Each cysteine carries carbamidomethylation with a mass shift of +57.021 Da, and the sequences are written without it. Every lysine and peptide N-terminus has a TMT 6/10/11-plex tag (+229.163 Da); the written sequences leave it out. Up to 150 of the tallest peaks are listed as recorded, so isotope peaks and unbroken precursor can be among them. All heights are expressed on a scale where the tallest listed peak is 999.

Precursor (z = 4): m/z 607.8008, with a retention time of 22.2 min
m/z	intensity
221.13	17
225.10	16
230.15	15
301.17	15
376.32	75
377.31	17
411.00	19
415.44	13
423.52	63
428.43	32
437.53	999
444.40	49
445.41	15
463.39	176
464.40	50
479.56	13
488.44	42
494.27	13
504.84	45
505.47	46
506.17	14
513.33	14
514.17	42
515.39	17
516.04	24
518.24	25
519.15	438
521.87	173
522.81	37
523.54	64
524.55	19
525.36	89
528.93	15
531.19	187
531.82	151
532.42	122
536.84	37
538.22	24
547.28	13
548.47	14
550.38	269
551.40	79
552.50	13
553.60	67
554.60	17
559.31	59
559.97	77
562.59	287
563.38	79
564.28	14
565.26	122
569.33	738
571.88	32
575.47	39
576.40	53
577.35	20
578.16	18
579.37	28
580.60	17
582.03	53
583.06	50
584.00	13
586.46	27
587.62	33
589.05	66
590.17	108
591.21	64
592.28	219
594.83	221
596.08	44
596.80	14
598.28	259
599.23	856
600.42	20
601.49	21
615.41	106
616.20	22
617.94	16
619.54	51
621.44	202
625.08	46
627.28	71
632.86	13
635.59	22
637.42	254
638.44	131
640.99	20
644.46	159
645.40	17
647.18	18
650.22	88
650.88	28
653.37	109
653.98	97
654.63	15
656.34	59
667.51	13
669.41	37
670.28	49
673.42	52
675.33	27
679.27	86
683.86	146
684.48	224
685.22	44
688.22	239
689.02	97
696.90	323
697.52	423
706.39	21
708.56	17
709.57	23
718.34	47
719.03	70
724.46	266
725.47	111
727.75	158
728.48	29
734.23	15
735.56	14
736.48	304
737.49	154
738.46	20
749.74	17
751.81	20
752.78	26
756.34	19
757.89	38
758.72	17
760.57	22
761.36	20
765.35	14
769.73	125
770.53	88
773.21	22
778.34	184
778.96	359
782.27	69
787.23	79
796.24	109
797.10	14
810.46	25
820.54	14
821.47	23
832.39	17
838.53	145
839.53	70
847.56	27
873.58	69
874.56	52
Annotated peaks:
y1 +K: 376.32
y2 +S: 463.39
y3 +S: 550.38
y4 +S: 637.42
y5 +S: 724.46
y6 +N: 838.53
y8 2+ +SH: 531.82
y11 2+ +GGE: 653.37
y12 2+ +S: 696.90
y13 2+ +Y: 778.34
y14 3+ +H: 565.26
b2 +TL: 444.40
b4 +YE: 736.48
b5 +H: 873.58
b5 2+: 437.53
b7 2+ +YS: 562.59
b10 2+ +GGE: 683.86
b12 2+ +SH: 796.24
b13 3+ +N: 569.33
a3: 579.37
b6 2+ or y13 3+: 519.15
y1 iso1: 377.31
b2 iso1: 445.41
y2 iso1: 464.40
y3 iso1: 551.40
y4 iso1: 638.44
y5 iso1: 725.47
b4 iso1: 737.49
y6 iso1: 839.53
Best candidate: TLYEHYSGGESHNSSSSK
Conf.: near certain
PTMs: only the fixed ones; Elemental formula: C98[13C]8H160N26[15N]2O37; Calculated mass: 2427.1708 Da; Mass error: +1.3 ppm; Backbone bonds with an ion: 12 of 17; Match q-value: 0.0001; Neutral mass: 2427.174 Da; Stretches of unproven order: T1-L2, Y3-E4, G8-E10, S11-H12

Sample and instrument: The sample was taken from Homo sapiens. Experimental condition: run type: fraction series; strain: Jurkat; material: cells; health: T-cell acute lymphoblastic leukemia cell line; time: 4 hours; tmt channels: vehicle (DMSO) x3, ALV1 1 µM, ALV2 1 µM; fraction: 14. Proteolysis: trypsin. Tandem mass spectra were obtained on Orbitrap Fusion Lumos by means of CID fragmentation. MS2 resolution: low (0.5 m/z tolerance).